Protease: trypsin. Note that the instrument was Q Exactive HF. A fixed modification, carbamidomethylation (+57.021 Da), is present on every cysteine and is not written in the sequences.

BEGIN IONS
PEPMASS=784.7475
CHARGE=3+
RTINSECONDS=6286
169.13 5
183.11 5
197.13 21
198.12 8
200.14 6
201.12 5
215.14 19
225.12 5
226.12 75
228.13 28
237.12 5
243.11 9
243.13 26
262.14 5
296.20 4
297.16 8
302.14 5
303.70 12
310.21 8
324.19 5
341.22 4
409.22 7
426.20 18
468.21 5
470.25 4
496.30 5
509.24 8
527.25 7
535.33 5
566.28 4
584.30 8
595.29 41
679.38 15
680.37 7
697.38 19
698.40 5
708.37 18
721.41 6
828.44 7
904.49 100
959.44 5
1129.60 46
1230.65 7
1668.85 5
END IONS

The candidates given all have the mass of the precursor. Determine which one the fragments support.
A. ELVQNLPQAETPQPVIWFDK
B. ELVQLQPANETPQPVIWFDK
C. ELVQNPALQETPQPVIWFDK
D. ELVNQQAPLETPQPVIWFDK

A fits best.

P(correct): 99%
Fragment assignments:
262.14: y2
409.22: y3
595.29: y4
708.37: y5
904.49: y7
1129.60: y9
1230.65: y10
828.44: y14++
243.13: b2
470.25: b4
584.30: b5
697.38: b6
225.12: b2-H2O
324.19: b3-H2O
566.28: b5-H2O
679.38: b6-H2O
680.37: b6-NH3
215.14: a2
169.13: internal-PV-CO
197.13: internal-PV
198.12: internal-PQ-CO
200.14: internal-VQ-CO
226.12: internal-PQ
228.13: internal-VQ
243.11: internal-QN
297.16: internal-PQA
302.14: internal-AET
310.21: internal-PVI
341.22: internal-LVQ
426.20: internal-PQAE
527.25: internal-PQAET
535.33: internal-PQPVI